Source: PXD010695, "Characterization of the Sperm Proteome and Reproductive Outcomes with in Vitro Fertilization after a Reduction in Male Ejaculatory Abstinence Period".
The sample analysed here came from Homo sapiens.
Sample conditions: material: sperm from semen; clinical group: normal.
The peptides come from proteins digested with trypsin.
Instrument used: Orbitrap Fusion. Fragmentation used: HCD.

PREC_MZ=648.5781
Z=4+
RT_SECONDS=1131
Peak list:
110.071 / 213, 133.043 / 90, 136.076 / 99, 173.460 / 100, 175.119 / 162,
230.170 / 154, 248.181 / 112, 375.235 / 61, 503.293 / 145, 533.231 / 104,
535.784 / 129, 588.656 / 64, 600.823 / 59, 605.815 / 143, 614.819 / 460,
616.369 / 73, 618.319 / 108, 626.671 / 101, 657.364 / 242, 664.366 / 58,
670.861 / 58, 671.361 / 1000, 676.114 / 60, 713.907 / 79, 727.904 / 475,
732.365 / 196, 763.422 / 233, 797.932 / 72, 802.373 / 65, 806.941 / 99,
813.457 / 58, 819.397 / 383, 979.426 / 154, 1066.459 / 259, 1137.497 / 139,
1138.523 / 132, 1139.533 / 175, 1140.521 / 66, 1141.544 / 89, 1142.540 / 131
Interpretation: [+229.1629]-MVRPNQDGTLIASC[+57.0215]SNDQTVR (99%)
Mods: a TMT 6/10/11-plex tag on the N-terminus and carbamidomethylation on C14; Precursor error: +1.5 ppm; Protein match: Platelet-activating factor acetylhydrolase IB subunit beta (PAFAH1B1, P43034); Protein's organism: Homo sapiens; Order not fixed by the main ion series: M1-D7, G8-T9, T19-V20
Interpreted peaks:
133.043,Imm-C(cam)
175.119,y1
230.170,intact tag
375.235,y3
503.293,y4
535.784,b7++
605.815,b9-H2O++
614.819,b9++
618.319,y5
671.361,b10++
727.904,b11++
732.365,y6
763.422,b12++
797.932,b13-H2O++
802.373,y7-NH3
806.941,b13++
819.397,y7
979.426,y8
1066.459,y9
1137.497,y10